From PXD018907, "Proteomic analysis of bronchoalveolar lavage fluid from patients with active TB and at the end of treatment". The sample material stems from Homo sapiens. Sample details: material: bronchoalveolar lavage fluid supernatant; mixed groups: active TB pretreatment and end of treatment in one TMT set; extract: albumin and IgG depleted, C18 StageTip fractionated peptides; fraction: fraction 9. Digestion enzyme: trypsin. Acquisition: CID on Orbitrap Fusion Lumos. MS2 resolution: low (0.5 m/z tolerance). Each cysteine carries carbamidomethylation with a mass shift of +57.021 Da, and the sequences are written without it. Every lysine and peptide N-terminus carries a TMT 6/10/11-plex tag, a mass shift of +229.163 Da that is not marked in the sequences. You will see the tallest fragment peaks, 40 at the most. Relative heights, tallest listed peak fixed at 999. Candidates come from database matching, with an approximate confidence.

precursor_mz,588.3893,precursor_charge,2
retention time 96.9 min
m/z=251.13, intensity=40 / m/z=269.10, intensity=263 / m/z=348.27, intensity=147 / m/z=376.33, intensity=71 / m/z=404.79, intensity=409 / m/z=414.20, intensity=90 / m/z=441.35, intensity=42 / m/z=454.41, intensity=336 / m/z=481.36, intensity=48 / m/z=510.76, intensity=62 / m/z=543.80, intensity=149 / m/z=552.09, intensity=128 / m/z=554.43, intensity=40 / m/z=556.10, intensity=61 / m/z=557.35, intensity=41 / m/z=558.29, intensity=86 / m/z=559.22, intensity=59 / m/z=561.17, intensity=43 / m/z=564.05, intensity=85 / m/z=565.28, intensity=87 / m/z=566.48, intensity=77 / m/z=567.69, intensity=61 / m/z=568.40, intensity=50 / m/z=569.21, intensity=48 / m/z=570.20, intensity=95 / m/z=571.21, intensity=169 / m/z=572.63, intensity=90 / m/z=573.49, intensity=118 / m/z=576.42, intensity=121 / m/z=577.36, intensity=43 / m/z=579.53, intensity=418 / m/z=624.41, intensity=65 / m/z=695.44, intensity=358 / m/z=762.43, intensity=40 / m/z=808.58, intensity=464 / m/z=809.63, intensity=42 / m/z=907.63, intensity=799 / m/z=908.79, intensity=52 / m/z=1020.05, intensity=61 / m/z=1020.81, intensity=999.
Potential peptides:
1) ALPLALVLH (99%)
Modified residues: only the fixed ones | Molecular formula: C54[13C]4H99N12[15N]O12 | Monoisotopic mass: 1174.7641 Da | Error: -0.0 ppm | Explained intensity: 57% | Source protein: Thymidine phosphorylase (TYMP, P19971) | Cleavage: one end was not made by the enzyme
Assigned peaks:
m/z=251.13, intensity=40, id=y2-H2O / m/z=269.10, intensity=263, id=y2 / m/z=348.27, intensity=147, id=? / m/z=376.33, intensity=71, id=? / m/z=404.79, intensity=409, id=? / m/z=414.20, intensity=90, id=b2 / m/z=441.35, intensity=42, id=? / m/z=454.41, intensity=336, id=? / m/z=481.36, intensity=48, id=y4 / m/z=510.76, intensity=62, id=? / m/z=543.80, intensity=149, id=? / m/z=552.09, intensity=128, id=? / m/z=554.43, intensity=40, id=? / m/z=556.10, intensity=61, id=? / m/z=557.35, intensity=41, id=? / m/z=558.29, intensity=86, id=? / m/z=559.22, intensity=59, id=? / m/z=561.17, intensity=43, id=? / m/z=564.05, intensity=85, id=? / m/z=565.28, intensity=87, id=? / m/z=566.48, intensity=77, id=? / m/z=567.69, intensity=61, id=? / m/z=568.40, intensity=50, id=? / m/z=569.21, intensity=48, id=? / m/z=570.20, intensity=95, id=? / m/z=571.21, intensity=169, id=? / m/z=572.63, intensity=90, id=? / m/z=573.49, intensity=118, id=? / m/z=576.42, intensity=121, id=? / m/z=577.36, intensity=43, id=? / m/z=579.53, intensity=418, id=precursor-H2O++ / m/z=624.41, intensity=65, id=b4 / m/z=695.44, intensity=358, id=b5 / m/z=762.43, intensity=40, id=y7 / m/z=808.58, intensity=464, id=b6 / m/z=809.63, intensity=42, id=b6 iso1 / m/z=907.63, intensity=799, id=b7 / m/z=908.79, intensity=52, id=b7 iso1 / m/z=1020.05, intensity=61, id=? / m/z=1020.81, intensity=999, id=b8.